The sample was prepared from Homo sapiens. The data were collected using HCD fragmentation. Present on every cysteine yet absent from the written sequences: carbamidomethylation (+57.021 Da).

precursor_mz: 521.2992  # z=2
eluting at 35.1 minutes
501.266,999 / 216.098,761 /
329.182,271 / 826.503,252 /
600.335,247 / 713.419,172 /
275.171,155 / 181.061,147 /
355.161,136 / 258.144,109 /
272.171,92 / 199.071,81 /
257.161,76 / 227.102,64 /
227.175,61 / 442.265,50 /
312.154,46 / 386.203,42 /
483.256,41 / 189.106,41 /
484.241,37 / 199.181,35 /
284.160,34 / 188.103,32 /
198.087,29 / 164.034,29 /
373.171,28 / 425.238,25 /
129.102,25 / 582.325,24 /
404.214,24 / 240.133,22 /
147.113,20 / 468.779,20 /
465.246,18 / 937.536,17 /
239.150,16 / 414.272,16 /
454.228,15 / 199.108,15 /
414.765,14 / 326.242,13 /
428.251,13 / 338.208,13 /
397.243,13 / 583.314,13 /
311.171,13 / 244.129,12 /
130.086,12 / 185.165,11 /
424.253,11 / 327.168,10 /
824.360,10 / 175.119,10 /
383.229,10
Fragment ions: {"y1 +K": 147.11, "y2 +Q": 275.17, "y3 +E": 404.21, "y4 +P": 501.27, "y5 +V": 600.34, "y6 +L": 713.42, "y7 +L": 826.50, "b2 +SQ": 216.10, "b3 +L": 329.18, "b4 +L": 442.27, "y1-H2O": 129.10, "y1-NH3": 130.09, "y2-H2O": 257.16, "y2-NH3": 258.14, "y3-H2O": 386.20, "y4-H2O": 483.26, "y4-NH3": 484.24, "y5-H2O": 582.33, "y5-NH3": 583.31, "y8-NH3": 937.54, "y8-H2O++": 468.78, "b2-H2O": 198.09, "b2-NH3": 199.07, "b3-H2O": 311.17, "b3-NH3": 312.15, "b4-H2O": 424.25, "b4-NH3": 425.24, "a2": 188.10, "a4": 414.27, "int(PE-CO)": 199.11, "int(LL-CO)": 199.18, "int(PE)": 227.10, "int(LL)": 227.18, "int(LLV)": 326.24, "int(PEQ)": 355.16, "int(VPEQ)": 454.23}
Best candidate: SQLLVPEQK, probability 0.99
Modified residues: none
Calculated mass: 1040.5866 Da
Error: -2.6 ppm
Matched intensity: 88%
Cleavages seen: 7 of 8
Source protein: Inositol polyphosphate 5-phosphatase OCRL (OCRL, Q01968)
Protein positions: 119-127
Precursor neutral mass: 1040.584 Da
Order not fixed by the main ion series: S1-Q2